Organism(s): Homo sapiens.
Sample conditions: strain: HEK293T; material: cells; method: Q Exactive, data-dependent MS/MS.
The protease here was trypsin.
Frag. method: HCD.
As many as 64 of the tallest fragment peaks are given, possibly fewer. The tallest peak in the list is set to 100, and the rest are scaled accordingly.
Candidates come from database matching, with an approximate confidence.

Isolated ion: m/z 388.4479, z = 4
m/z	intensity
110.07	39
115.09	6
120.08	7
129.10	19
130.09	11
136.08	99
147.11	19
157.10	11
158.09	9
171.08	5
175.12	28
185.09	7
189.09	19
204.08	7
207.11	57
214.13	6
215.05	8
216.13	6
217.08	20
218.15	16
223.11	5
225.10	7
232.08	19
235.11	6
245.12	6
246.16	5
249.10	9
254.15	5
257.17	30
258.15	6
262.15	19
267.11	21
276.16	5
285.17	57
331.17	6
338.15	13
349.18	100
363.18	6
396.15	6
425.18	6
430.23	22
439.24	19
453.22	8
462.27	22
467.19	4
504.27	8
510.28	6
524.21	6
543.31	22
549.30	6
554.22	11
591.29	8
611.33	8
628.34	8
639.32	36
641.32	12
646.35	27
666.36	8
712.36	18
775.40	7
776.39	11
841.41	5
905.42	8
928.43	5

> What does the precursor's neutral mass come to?
1549.762 Da; that is (m/z − 1.00728) times 4.

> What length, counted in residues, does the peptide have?
15 residues.

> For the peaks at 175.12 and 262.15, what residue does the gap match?
Gap: 87.03 | Match: serine (S) | Residue mass: 87.03

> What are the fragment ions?
175.12 y1
262.15 y2
349.18 y3
462.27 y4
549.30 y5
646.35 y6
775.40 y7
214.13 b2
285.17 b3
439.24 b5
510.28 b6
639.32 b7
776.39 b8
905.42 b9
453.22 b9(2+)
158.09 y1-17
245.12 y2-17
331.17 y3-18
628.34 y6-18
257.17 a3
611.33 a7
157.10 int. PS-28
185.09 int. PS
249.10 int. EH-18
267.11 int. EH
338.15 int. AEH
396.15 int. EHE
467.19 int. AEHE
110.07 imm(H)

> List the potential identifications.
1. RGAPGAEHEPSLSSR [99%]

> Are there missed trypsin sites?
Missed after R1; count 1.